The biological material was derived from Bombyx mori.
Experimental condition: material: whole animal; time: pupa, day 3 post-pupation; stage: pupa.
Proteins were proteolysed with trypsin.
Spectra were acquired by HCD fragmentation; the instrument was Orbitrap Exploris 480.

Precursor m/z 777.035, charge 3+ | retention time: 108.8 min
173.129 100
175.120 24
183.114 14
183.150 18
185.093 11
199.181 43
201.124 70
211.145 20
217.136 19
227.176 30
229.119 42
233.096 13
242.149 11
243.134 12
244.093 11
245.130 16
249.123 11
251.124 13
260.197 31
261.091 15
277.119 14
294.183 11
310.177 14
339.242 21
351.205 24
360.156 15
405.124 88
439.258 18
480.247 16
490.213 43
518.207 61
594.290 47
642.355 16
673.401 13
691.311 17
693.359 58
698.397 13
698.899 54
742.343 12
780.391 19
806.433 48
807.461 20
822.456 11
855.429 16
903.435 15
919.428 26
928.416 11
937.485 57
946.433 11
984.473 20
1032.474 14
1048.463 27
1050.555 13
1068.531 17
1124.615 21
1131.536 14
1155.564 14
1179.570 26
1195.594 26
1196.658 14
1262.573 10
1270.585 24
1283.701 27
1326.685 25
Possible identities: {"TVLDAAC[+57.0215]GTGIDSMMLVNEGFK": "confident"}
Modified residues: carbamidomethylation on C7
Elemental formula: C98H161N25O34S3
Cleavages seen: 11 of 21
Protein's organism: Bombyx mori
Observed mass: 2328.083 Da
Order not fixed by the main ion series: T1-V2, L3-G10, M15-L16, F21-K22
Assignments: 173.13 = a2, 183.11 = b2-H2O, 201.12 = b2, 294.18 = y2, 351.21 = y3, 480.25 = y4, 594.29 = y5, 693.36 = y6, 928.42 = b10-H2O, 937.49 = y8, 946.43 = b10, 1068.53 = y9, 1155.56 = y10, 1270.59 = y11